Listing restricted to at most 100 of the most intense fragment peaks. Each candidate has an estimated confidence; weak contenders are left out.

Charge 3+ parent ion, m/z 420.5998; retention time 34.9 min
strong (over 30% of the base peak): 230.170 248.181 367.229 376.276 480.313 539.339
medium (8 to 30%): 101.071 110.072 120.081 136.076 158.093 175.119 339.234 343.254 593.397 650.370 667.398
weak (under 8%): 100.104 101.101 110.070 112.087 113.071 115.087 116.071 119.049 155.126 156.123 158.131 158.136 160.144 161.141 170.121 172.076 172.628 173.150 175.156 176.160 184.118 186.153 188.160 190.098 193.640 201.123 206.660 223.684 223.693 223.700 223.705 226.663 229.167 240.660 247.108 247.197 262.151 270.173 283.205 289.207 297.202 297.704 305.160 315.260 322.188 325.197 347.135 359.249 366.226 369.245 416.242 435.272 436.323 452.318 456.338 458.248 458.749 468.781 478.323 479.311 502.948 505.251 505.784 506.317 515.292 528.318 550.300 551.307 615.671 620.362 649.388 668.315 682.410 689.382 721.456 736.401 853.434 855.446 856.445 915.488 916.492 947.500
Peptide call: [+229.1629]-HLLHLLER
How sure: 50%
Runners-up: something else 50%
Explained peaks: {"367.229": "b1+", "230.170": "cleaved tag", "480.313": "b2+", "110.072": "immonium H", "175.119": "y1+", "339.234": "a1+", "593.397": "b3+", "158.093": "y1-NH3+", "452.318": "a2+", "184.118": "b1++", "112.087": "immonium R-NH3", "297.202": "b3++", "240.660": "b2++"}

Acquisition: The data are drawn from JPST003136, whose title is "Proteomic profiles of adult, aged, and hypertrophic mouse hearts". Source species: Mus musculus. Recorded for this sample: strain: C57BL/6J; material: heart left ventricle. Proteins were cut into peptides with trypsin. Acquisition details: instrument Q Exactive, fragmentation HCD.